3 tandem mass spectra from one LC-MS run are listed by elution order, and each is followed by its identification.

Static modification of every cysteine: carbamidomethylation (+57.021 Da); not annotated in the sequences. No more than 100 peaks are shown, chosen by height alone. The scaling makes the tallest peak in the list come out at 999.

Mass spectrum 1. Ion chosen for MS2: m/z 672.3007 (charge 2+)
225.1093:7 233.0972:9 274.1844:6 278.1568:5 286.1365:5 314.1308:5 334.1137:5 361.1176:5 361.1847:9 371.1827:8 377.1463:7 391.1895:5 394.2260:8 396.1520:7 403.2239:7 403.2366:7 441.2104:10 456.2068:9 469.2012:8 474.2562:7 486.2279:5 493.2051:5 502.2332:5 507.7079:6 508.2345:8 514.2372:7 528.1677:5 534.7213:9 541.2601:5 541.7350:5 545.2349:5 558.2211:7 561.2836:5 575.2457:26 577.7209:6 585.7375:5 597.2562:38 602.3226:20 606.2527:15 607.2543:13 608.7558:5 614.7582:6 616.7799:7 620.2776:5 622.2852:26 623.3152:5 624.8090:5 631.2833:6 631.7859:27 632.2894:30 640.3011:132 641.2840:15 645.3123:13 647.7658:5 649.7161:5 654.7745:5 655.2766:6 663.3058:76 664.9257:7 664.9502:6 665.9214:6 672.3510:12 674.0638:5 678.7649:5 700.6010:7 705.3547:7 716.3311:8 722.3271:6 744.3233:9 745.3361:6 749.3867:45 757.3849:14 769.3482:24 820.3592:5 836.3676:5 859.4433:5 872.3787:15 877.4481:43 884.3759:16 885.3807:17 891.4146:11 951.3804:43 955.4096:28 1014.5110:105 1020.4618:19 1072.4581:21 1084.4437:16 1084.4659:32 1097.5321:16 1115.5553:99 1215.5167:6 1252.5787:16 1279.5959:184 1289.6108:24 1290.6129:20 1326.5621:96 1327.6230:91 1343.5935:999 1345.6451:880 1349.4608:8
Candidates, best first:
  KMEADFNDM[+15.9949]VK (confidence 90%)
Theoretical neutral mass: 1342.5897 Da
Annotation: [(361.1847, "a3+"), (469.2012, "y8-H2O++"), (508.2345, "y4+"), (558.2211, "b5-NH3+"), (575.2457, "b5+"), (622.2852, "y5+"), (640.3011, "parent-CH4SO++"), (705.3547, "y6-CH4SO+"), (769.3482, "y6+"), (884.3759, "y7+"), (885.3807, "y7+ 13C"), (891.4146, "y8-CH4SO+"), (951.3804, "b8+"), (955.4096, "y8+"), (1020.4618, "y9-CH4SO+"), (1084.4659, "y9+"), (1343.5935, "parent+")]

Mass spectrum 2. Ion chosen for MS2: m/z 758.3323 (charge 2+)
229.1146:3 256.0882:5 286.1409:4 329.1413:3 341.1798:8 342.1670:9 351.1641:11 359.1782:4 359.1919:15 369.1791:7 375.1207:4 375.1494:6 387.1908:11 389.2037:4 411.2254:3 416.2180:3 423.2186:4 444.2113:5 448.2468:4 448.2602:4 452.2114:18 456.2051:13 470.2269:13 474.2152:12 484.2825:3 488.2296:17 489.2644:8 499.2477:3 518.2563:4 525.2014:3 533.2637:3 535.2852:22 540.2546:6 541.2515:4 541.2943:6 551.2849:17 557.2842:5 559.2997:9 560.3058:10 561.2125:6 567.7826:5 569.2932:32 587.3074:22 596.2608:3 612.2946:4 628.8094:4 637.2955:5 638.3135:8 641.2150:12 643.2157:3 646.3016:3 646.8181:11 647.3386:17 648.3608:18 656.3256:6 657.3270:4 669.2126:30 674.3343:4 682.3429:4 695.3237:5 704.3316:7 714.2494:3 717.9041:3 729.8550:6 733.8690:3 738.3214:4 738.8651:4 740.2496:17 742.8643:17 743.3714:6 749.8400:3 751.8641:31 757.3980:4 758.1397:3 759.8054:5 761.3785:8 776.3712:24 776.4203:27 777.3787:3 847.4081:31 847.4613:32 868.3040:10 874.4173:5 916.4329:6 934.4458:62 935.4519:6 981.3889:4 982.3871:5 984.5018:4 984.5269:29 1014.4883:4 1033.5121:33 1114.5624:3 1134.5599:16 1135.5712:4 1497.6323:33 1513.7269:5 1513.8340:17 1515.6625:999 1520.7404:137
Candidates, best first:
  [-17.0265]-QMCEHAQLSSSVR (confidence 90%)
Theoretical neutral mass: 1514.6606 Da
Annotation: [(375.1207, "a3+"), (448.2468, "y4+"), (518.2563, "y5-NH3+"), (535.2852, "y5+"), (557.2842, "y10++"), (637.2955, "y11++"), (641.2150, "a5+"), (648.3608, "y6+"), (669.2126, "b5+"), (740.2496, "b6+"), (776.4203, "y7+"), (847.4613, "y8+"), (868.3040, "b7+"), (981.3889, "b8+"), (984.5269, "y9+"), (1515.6625, "parent+")]

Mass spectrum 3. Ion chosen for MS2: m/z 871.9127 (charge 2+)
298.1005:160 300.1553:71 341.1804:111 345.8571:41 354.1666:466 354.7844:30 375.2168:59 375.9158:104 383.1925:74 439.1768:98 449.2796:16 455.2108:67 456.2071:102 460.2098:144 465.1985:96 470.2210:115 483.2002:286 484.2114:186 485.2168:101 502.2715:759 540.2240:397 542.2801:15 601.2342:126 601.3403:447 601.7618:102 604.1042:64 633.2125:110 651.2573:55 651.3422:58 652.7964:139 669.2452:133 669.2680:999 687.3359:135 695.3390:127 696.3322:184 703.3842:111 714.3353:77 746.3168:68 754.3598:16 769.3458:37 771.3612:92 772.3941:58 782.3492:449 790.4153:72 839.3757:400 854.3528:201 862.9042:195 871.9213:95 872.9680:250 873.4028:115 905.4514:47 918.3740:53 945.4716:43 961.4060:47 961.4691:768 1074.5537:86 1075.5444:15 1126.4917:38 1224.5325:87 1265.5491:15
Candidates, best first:
  [-17.0265]-QELEGEIGDSTVGAQAR (confidence 99%)
Theoretical neutral mass: 1741.8119 Da
Annotation: [(300.1553, "internal LEG"), (354.1666, "b3+"), (455.2108, "a4+"), (465.1985, "b4-H2O+"), (483.2002, "b4+"), (502.2715, "y5+"), (540.2240, "b5+"), (601.3403, "y6+"), (651.2573, "b6-H2O+"), (669.2680, "b6+"), (695.3390, "y14++"), (754.3598, "a7+"), (772.3941, "y8-NH3+"), (782.3492, "b7+"), (839.3757, "b8+"), (862.9042, "parent-H2O++"), (961.4691, "y10+"), (1074.5537, "y11+"), (1224.5325, "b12-NH3+")]

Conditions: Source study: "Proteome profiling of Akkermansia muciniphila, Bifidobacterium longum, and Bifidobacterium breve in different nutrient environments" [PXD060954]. Sample from Akkermansia muciniphila ATCC BAA-835. The study asks how glycans shape growth and protein expression of Akkermansia muciniphila, Bifidobacterium breve and Bifidobacterium longum in monoculture and pairwise co-culture. Cultures were grown anaerobically for 24 h in BHI base medium alone or with glucose + N-acetylglucosamine, mucin or arabinoxylan, with three biological replicates each, and analysed by label-free proteomics. The sample: strain: ATCC BAA-835; treatment: monoculture; medium: BHI base medium; material: cell pellet; time: 24 h. The protease used was trypsin. Recorded on timsTOF Pro.